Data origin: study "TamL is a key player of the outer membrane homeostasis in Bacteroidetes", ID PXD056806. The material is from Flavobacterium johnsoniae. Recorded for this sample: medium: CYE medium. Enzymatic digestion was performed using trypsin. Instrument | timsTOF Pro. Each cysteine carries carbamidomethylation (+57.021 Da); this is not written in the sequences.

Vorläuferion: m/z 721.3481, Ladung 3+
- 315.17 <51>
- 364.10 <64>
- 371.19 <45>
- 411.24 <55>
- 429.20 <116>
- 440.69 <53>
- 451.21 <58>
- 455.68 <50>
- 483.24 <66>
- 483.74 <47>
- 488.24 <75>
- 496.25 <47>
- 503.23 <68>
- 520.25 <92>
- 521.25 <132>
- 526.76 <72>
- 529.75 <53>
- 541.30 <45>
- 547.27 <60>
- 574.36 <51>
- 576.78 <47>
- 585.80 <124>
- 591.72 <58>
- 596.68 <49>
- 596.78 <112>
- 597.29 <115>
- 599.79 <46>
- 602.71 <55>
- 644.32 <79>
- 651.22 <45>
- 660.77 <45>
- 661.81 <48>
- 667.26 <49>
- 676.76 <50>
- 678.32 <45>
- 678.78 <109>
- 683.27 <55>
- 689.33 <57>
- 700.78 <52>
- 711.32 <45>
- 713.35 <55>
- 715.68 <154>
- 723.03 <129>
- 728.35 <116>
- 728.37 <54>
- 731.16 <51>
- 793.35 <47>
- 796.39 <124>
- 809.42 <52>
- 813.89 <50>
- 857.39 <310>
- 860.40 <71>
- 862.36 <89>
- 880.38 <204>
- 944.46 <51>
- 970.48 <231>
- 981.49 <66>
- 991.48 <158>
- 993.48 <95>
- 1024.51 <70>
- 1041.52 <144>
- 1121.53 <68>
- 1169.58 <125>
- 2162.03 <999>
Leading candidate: KNNYSADSIQALEGMEHVR
Conf.: confident
Modified residues: none
Formula: C90H144N28O32S
Calculated mass: 2161.0222 Da
Error: +0.1 ppm
Matched intensity: 60%
Backbone bonds with an ion: 10 of 18
Source protein: DNA gyrase subunit B (gyrB, A0A1M7C1Y7)
Residues: 7-25
Observed mass: 2161.022 Da
Order taken from the database: K1-Y4, S5-A6, G14-E16, H17-R19
Assignments:
- 315.17 <51> ?
- 364.10 <64> ?
- 371.19 <45> int. ALEG
- 411.24 <55> y3
- 429.20 <116> y7++
- 440.69 <53> b8++
- 451.21 <58> ?
- 455.68 <50> ?
- 483.24 <66> ?
- 483.74 <47> ?
- 488.24 <75> b9-H2O++
- 496.25 <47> ?
- 503.23 <68> b4-NH3
- 520.25 <92> b4
- 521.25 <132> y9++
- 526.76 <72> ?
- 529.75 <53> ?
- 541.30 <45> ?
- 547.27 <60> ?
- 574.36 <51> ?
- 576.78 <47> y10-NH3++
- 585.80 <124> ?
- 591.72 <58> ?
- 596.68 <49> ?
- 596.78 <112> b11++
- 597.29 <115> b11++ isotope
- 599.79 <46> ?
- 602.71 <55> ?
- 644.32 <79> b12-H2O++
- 651.22 <45> ?
- 660.77 <45> ?
- 661.81 <48> ?
- 667.26 <49> ?
- 676.76 <50> ?
- 678.32 <45> b6
- 678.78 <109> ?
- 683.27 <55> ?
- 689.33 <57> ?
- 700.78 <52> ?
- 711.32 <45> y6-NH3
- 713.35 <55> ?
- 715.68 <154> prec-NH3+++
- 723.03 <129> ?
- 728.35 <116> y6
- 728.37 <54> ?
- 731.16 <51> ?
- 793.35 <47> b7
- 796.39 <124> ?
- 809.42 <52> ?
- 813.89 <50> ?
- 857.39 <310> y7
- 860.40 <71> ?
- 862.36 <89> b8-H2O
- 880.38 <204> b8
- 944.46 <51> ?
- 970.48 <231> y8
- 981.49 <66> ?
- 991.48 <158> ?
- 993.48 <95> b9
- 1024.51 <70> ?
- 1041.52 <144> y9
- 1121.53 <68> b10
- 1169.58 <125> y10
- 2162.03 <999> prec